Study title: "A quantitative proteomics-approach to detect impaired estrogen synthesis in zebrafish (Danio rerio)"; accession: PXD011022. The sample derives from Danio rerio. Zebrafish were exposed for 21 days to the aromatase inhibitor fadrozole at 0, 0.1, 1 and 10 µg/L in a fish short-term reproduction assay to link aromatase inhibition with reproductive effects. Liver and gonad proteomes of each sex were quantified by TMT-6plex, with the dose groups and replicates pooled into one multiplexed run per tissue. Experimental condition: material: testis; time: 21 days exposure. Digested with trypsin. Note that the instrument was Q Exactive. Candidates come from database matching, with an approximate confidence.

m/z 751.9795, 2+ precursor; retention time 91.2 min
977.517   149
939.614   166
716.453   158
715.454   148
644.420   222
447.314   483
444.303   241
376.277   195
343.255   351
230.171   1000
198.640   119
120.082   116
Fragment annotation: whole tag (230.171) | b1 (343.255) | y1 (376.277) | b2 (444.303) | y2 (447.314) | b4 (644.420) | b5 (715.454)
Peptide: (+229.16)-LTLSALIDAK(+229.16) (0.99)
Chemical formula: C63[13C]8H125N13[15N]2O19; Error: -2.7 ppm; Protein match: Non-selective voltage-gated ion channel VDAC3 (vdac3, B0R197); Stretches of unproven order: L3-S4, L6-D8